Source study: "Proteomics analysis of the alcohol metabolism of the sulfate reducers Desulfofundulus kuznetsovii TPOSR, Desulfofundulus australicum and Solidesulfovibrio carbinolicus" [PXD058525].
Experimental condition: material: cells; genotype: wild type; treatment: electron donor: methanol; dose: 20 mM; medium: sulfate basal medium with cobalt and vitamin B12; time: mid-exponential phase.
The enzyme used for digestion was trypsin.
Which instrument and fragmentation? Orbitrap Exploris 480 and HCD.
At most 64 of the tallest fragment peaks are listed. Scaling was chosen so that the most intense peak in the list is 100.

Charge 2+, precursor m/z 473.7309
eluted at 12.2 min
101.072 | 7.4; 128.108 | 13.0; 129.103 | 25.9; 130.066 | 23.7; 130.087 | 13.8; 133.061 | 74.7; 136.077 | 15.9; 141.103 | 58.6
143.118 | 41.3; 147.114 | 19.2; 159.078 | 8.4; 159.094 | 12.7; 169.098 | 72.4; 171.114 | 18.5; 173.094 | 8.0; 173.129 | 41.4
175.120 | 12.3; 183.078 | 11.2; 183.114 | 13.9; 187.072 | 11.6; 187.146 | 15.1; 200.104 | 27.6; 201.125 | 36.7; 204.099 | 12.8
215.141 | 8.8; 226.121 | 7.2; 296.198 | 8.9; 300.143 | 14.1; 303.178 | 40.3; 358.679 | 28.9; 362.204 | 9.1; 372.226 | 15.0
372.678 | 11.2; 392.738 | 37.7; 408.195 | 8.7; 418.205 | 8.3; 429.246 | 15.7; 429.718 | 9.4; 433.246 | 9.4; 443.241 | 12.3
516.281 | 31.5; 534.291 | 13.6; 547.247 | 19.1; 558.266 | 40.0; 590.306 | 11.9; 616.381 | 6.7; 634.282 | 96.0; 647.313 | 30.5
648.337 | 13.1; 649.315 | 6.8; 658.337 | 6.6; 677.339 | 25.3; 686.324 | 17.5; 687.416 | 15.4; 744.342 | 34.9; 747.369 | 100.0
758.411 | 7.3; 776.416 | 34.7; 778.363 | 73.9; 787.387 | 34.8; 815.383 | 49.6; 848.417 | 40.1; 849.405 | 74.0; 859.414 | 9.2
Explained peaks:
m/z 147.114: y1
m/z 372.226: y3
m/z 429.246: y4
m/z 516.281: y5
m/z 647.313: y6
m/z 778.363: y7
m/z 849.405: y8
m/z 169.098: b2
m/z 300.143: b3
m/z 129.103: y1-H2O
m/z 130.087: y1-NH3
m/z 141.103: a2
m/z 101.072: Q immonium
Best match: PAMMSGPQK (99%)
Molecular formula: C39H67N11O12S2 | Calculated mass: 945.4412 Da | Error: +6.4 ppm | Intensity explained: 28% | Backbone bonds with an ion: 7 of 8 | From protein: Flagellar motor switch protein FliG (fliG, A0A4P6HRB4) | Residues the ladder does not order: P7-Q8
Probably co-isolated: AVELTASQK, 2+, precursor 473.77. Ions: b2 171.114, y3 362.204, y4 433.246, y5 534.291, y7 776.416